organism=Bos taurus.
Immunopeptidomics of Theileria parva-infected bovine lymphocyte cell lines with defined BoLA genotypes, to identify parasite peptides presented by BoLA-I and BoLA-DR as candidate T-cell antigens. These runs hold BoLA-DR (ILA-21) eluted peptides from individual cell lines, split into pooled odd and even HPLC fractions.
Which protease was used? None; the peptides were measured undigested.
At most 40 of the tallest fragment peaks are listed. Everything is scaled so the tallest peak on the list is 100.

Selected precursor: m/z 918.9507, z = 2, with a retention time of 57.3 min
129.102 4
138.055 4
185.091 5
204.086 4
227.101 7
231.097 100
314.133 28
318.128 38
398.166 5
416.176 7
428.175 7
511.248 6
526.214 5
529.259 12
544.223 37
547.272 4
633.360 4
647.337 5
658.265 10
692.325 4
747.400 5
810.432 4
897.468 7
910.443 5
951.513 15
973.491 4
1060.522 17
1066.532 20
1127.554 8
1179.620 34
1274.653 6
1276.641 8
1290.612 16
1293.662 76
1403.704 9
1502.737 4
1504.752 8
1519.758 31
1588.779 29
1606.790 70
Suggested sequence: SSSATIYKIDINPESPD
Conf.: 99%
Formula: C79H125N19O31
Precursor error: +4.3 ppm
Intensity explained: 89%
Bonds covered: 10 of 16
Fragment assignments: 231.097 y2 | 318.128 y3 | 544.223 y5 | 658.265 y6 | 1127.554 y10 | 1290.612 y11 | 1403.704 y12 | 1504.752 y13 | 547.272 b6 | 951.513 b9 | 1066.532 b10 | 1179.620 b11 | 1293.662 b12 | 647.337 b12^2+ | 1519.758 b14 | 1606.790 b15 | 526.214 y5-H2O | 416.176 b5-H2O | 529.259 b6-H2O | 692.325 b7-H2O | 1276.641 b12-NH3 | 1502.737 b14-NH3 | 1588.779 b15-H2O | 185.091 int. SP | 227.101 int. PE | 314.133 int. PES | 428.175 int. NPES